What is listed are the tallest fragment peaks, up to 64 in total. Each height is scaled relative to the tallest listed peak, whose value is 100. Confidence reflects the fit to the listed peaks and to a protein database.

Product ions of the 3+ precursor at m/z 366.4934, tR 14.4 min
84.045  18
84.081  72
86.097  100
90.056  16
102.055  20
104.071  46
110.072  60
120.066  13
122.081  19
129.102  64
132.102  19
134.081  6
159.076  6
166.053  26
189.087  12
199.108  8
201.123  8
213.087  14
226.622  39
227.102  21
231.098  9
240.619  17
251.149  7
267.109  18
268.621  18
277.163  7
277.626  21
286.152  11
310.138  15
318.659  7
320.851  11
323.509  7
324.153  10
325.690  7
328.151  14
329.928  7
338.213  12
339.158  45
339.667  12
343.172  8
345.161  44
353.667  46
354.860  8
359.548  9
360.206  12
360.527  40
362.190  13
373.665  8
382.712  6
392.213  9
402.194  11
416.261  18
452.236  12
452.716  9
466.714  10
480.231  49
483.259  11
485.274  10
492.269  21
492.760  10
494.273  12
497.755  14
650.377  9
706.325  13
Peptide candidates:
* REGHPEPEM(+15.99) 0.99
Mods: oxidation on M9
Monoisotopic mass: 1096.4608 Da
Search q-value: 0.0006
Protein: Zinc finger protein 697 (ZNF697, Q5TEC3)
Species: Homo sapiens
Order not shown by the fragments: R1-E2, P5-E6
Peak assignments:
m/z 166.053: y1
m/z 286.152: b2
m/z 343.172: b3
m/z 480.231: b4
m/z 240.619: b4^2
m/z 706.325: b6
m/z 353.667: b6^2
m/z 402.194: b7^2
m/z 466.714: b8^2
m/z 231.098: y2-64
m/z 328.151: y3-64
m/z 452.236: a4
m/z 345.161: precursor-64^3
m/z 324.153: int(PEP)
m/z 84.045: immonium E-18
m/z 102.055: immonium E
m/z 110.072: immonium H

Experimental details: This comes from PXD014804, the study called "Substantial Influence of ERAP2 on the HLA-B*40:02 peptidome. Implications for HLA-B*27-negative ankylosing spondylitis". Biological source: Homo sapiens. Peptides analyzed as is, no protease digest. For these measurements the instrument was Q Exactive and fragmentation was done by HCD.